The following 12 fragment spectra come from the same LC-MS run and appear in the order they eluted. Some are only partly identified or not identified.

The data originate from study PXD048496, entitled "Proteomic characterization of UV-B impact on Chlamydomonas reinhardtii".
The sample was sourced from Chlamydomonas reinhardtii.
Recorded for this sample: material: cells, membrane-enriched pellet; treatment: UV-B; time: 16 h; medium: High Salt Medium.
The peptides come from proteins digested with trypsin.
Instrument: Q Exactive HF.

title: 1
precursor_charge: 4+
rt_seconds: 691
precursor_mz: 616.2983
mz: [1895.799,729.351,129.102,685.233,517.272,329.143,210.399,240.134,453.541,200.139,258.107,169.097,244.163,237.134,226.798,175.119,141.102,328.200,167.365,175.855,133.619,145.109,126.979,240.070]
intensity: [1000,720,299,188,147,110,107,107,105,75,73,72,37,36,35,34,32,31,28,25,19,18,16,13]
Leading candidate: AKPAAKPTWQGEESHDPDAAAER
Confidence: possible
Alternatives: none in contention
Peaks accounted for: 1895.799: y17; 729.351: y7; 517.272: y5; 329.143: int(DAAA); 240.134: int(PAA); 200.139: b2; 258.107: int(DAA); 169.097: int(PA); 175.119: y1; 141.102: int(PA-28)

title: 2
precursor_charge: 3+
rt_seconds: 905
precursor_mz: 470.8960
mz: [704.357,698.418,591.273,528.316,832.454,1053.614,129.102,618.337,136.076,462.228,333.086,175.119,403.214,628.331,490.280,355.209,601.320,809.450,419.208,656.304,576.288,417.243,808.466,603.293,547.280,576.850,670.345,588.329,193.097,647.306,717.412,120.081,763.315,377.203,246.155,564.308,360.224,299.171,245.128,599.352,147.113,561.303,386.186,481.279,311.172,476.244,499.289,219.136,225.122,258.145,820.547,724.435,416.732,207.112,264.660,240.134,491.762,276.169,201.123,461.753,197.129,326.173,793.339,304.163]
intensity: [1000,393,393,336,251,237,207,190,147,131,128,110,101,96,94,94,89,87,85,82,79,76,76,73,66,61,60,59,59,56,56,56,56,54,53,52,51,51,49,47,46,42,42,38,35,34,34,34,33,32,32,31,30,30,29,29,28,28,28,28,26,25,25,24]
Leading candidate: VC[+57.0215]GDFKLESEAR
Confidence: confident
Alternatives: none in contention
Peaks accounted for: 704.357: y6; 591.273: y5; 832.454: y7; 462.228: y4; 333.086: int(C[+57.0215]GD); 175.119: y1; 656.304: y11(2+); 576.288: y10(2+); 120.081: immonium F; 246.155: y2; 416.732: y7(2+)

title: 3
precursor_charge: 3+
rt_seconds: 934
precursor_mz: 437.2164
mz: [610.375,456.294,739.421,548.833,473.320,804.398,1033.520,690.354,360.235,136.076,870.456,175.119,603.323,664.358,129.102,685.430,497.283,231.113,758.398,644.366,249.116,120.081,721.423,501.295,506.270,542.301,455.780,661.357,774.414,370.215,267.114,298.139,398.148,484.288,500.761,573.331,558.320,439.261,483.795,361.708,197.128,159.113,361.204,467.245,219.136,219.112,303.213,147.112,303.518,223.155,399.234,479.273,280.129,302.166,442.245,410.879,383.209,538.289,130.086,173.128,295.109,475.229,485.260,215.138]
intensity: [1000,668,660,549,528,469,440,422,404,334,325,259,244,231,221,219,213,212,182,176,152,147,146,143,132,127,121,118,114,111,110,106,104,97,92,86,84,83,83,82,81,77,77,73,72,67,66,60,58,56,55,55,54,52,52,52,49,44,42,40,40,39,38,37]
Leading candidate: EFYMEHIGKR
Confidence: confident
Alternatives: none in contention
Peaks accounted for: 610.375: y5; 456.294: y4-17; 739.421: y6; 473.320: y4; 1033.520: y8; 360.235: y3; 136.076: immonium Y; 870.456: y7; 175.119: y1; 120.081: immonium F; 370.215: y6(2+); 267.114: int(YM-28); 398.148: int(MEH); 361.204: y6-18(2+); 303.213: y2; 295.109: int(YM)

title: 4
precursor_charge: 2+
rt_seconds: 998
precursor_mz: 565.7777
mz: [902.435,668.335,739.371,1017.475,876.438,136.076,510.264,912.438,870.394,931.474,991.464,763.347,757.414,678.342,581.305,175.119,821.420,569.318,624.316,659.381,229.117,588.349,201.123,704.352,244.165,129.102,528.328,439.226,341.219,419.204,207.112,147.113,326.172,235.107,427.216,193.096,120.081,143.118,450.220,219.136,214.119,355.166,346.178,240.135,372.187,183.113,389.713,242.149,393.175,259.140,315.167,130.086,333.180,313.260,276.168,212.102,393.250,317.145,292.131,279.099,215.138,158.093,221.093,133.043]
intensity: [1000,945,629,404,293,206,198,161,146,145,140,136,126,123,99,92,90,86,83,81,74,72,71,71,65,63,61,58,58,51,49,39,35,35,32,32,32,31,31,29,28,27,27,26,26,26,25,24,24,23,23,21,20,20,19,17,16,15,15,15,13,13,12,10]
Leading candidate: LDYASAAYTR
Confidence: confident
Alternatives: none in contention
Peaks accounted for: 902.435: y8; 668.335: y6; 739.371: y7; 1017.475: y9; 136.076: immonium Y; 510.264: y4; 581.305: y5; 175.119: y1; 229.117: b2; 201.123: a2; 439.226: y3; 207.112: int(YA-28); 235.107: int(YA); 393.175: int(YASA); 259.140: y2-17; 276.168: y2; 279.099: int(DY); 158.093: y1-17

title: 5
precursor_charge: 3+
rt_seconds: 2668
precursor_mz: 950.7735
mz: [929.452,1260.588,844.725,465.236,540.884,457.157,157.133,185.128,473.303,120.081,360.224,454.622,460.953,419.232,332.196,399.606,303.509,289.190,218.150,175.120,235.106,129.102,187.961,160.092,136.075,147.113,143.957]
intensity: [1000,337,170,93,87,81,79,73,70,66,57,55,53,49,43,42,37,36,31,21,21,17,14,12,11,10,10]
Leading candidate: ALFSSEEAQTAHASNTFEPDEDLAAAK
Confidence: probable
Alternatives: none in contention
Peaks accounted for: 929.452: y9; 465.236: y9(2+); 457.157: int(PDED); 157.133: a2; 185.128: b2; 473.303: y5; 120.081: immonium F; 360.224: y4; 419.232: b4; 332.196: b3; 289.190: y3; 218.150: y2; 235.106: int(FS); 129.102: y1-18; 147.113: y1

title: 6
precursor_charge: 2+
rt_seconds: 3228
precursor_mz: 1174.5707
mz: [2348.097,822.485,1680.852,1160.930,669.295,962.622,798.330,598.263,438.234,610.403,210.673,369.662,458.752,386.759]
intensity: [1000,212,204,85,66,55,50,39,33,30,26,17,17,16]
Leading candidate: VAIGLRPDSPSWAEAEAC[+57.0215]GFSK
Confidence: probable
Alternatives: none in contention
Peaks accounted for: 822.485: b8; 669.295: y6; 798.330: y7; 598.263: y5; 438.234: y4; 610.403: b6

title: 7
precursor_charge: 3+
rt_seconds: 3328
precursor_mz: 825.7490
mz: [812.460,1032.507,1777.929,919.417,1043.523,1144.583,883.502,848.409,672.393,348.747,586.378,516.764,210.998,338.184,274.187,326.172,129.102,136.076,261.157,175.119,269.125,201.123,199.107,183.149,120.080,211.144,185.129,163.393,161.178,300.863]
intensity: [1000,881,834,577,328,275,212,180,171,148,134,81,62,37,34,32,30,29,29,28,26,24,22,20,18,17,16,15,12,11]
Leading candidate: AVNDRYEALVEATC[+57.0215]APEAGAVLR
Confidence: probable
Alternatives: none in contention
Peaks accounted for: 812.460: y8; 1032.507: b9; 919.417: b8; 1043.523: y10; 1144.583: y11; 883.502: y9; 586.378: y6; 516.764: b9(2+); 136.076: immonium Y; 175.119: y1; 185.129: int(AL)

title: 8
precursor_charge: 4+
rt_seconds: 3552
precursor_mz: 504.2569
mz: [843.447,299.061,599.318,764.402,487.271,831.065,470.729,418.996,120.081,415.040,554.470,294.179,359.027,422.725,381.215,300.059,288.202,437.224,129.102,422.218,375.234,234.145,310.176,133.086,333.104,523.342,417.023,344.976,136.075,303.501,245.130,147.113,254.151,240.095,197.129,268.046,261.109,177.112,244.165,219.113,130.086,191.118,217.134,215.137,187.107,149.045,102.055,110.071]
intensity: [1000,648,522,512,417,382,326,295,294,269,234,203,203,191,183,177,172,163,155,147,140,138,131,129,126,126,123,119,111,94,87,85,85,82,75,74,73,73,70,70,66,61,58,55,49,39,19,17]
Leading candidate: KEHEVFTSVNPFAFAYK
Confidence: probable
Alternatives: none in contention
Peaks accounted for: 843.447: y7; 599.318: y5; 470.729: b8-18(2+); 120.081: immonium F; 381.215: y3; 129.102: y1-18; 422.218: y7(2+); 310.176: y2; 136.075: immonium Y; 147.113: y1; 130.086: y1-17; 102.055: immonium E; 110.071: immonium H

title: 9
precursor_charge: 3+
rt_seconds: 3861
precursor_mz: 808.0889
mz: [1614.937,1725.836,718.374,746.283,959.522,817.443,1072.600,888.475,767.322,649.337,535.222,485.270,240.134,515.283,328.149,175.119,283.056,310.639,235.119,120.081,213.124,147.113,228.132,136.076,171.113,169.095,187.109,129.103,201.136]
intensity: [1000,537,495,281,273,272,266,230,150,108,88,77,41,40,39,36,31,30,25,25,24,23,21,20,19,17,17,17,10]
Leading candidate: VSAVQVIPHC[+57.0215]C[+57.0215]VLAAVGQGMVAR
Confidence: probable
Alternatives: none in contention
Peaks accounted for: 1725.836: y16; 718.374: y7; 959.522: y10; 817.443: y8; 1072.600: y11; 888.475: y9; 485.270: b5; 240.134: b3-18; 175.119: y1; 235.119: int(PH); 171.113: int(AV); 169.095: b2-18; 187.109: b2

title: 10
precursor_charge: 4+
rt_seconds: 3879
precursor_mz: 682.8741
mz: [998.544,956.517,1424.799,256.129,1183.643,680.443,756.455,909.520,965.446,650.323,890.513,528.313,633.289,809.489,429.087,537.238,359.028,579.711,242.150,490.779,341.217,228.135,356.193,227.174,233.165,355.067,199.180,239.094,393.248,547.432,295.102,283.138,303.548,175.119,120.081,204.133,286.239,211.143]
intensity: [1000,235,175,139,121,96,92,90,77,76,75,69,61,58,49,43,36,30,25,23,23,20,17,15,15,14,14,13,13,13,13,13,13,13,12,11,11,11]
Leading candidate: GHLDNISNNLLIGAINIENGKPNAVK
Confidence: probable
Alternatives: none in contention
Peaks accounted for: 956.517: y9; 1424.799: y14; 1183.643: y11; 965.446: b9; 650.323: b6; 528.313: y5; 633.289: b6-17; 537.238: b5; 242.150: int(IGA); 341.217: int(NLL); 356.193: int(GAIN); 283.138: int(PNA)

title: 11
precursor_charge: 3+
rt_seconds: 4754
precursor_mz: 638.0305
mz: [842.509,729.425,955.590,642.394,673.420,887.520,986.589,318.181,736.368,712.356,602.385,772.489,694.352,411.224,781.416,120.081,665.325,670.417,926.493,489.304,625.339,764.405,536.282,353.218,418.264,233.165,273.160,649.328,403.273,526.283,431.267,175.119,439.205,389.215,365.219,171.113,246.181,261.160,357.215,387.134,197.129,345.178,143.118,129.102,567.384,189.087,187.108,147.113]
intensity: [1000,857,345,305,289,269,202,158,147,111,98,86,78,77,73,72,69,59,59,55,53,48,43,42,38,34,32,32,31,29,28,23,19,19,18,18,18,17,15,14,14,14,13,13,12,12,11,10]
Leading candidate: STVGLNASPVVDVALATAVK
Confidence: confident
Alternatives: none in contention
Peaks accounted for: 673.420: y7; 887.520: y9; 986.589: y10; 712.356: b8-18; 602.385: y6; 772.489: y8; 411.224: int(PVVD); 926.493: b10; 489.304: y5; 625.339: b7-18; 418.264: y4; 246.181: y2; 357.215: int(ALAT); 345.178: b4; 129.102: y1-18; 189.087: b2; 147.113: y1
Likely also present: GLFIISPTGVLR [z=2] - 171.113: b2; 175.119: y1; 318.181: b3; 431.267: b4; 642.394: y6; 729.425: y7; 842.509: y8; 955.590: y9

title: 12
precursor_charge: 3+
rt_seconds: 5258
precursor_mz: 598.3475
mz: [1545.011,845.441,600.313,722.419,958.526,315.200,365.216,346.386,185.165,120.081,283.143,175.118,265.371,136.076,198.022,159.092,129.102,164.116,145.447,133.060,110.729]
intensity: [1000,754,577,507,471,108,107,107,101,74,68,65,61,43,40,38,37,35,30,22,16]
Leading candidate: LVAGPAAAALLAQTIEQR
Confidence: possible
Alternatives: none in contention
Peaks accounted for: 845.441: y7; 722.419: b9; 958.526: y8; 185.165: a2; 175.118: y1